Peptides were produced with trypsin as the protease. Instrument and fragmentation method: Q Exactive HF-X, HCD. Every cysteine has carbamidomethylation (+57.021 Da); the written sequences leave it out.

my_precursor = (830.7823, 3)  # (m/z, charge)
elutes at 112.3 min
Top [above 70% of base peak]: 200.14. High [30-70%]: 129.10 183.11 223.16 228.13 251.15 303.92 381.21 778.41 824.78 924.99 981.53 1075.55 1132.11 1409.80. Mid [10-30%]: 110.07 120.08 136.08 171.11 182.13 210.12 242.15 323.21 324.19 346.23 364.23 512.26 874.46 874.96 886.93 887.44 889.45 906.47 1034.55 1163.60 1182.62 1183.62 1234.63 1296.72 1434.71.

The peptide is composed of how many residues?
23 residues.

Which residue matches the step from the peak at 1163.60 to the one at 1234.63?
The gap amounts to 71.03; the matching residue is alanine (A) at residue mass 71.04.

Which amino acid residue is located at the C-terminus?
Residue: lysine (K).

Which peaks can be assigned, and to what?
mz,ion
778.41,y7
906.47,y8
1034.55,y9
1163.60,y10
1234.63,y11
1434.71,y13
874.46,y16²⁺
924.99,y17²⁺
981.53,y18²⁺
1075.55,y20²⁺
1132.11,y21²⁺
228.13,b2
129.10,y1-H2O
889.45,y8-NH3
210.12,b2-H2O
323.21,b3-H2O
324.19,b3-NH3
381.21,b4-NH3
512.26,b5-NH3
200.14,a2
824.78,parent-H2O³⁺
171.11,internal IG
120.08,Imm-F
874.96,y16²⁺+i

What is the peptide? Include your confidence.
QVIGMLTTLVEAAEKQPSQATFK
Probability: 99%

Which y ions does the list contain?
y7, y8, y9, y10, y11, y13, y16, y17, y18, y20 and y21.

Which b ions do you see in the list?
b2.